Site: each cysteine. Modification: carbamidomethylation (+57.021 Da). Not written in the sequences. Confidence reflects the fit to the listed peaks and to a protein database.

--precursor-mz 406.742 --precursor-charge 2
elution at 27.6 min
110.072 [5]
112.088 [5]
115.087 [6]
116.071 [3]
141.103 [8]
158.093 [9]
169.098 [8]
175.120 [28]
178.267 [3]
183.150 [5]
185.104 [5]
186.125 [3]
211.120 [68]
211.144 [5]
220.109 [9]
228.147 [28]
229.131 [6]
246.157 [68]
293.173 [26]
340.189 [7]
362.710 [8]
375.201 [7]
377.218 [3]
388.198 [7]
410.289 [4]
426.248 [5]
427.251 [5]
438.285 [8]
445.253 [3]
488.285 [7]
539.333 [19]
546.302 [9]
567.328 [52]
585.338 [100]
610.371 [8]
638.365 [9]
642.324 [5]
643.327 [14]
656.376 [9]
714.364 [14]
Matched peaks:
y1 +R	175.120
y2 +A	246.157
y3 +E	375.201
y4 +L	488.285
y5 +P	585.338
y5 2+	293.173
b2 +AR	228.147
b4 +PL	438.285
b5 +E	567.328
b6 +A	638.365
y1-NH3	158.093
y2-NH3	229.131
y6-NH3 2+	362.710
b2-NH3	211.120
a4	410.289
a5	539.333
a6	610.371
PL-CO internal	183.150
PL internal	211.144
PLE internal	340.189
immonium R-NH3	112.088
Assignment: ARPLEAR 99%
Modified residues: none | Calculated monoisotopic mass: 811.4664 Da | Cleavages seen: 5 of 6

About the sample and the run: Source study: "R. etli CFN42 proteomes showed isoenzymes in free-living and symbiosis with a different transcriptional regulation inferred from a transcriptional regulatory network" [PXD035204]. In terms of species, the sample is from Rhizobium etli CFN 42. Sample details: strain: CFN42; material: bacteroids from root nodules; setting: symbiosis with Phaseolus vulgaris; time: 18 days post-inoculation. Digest: trypsin. Instrument: LTQ, HCD.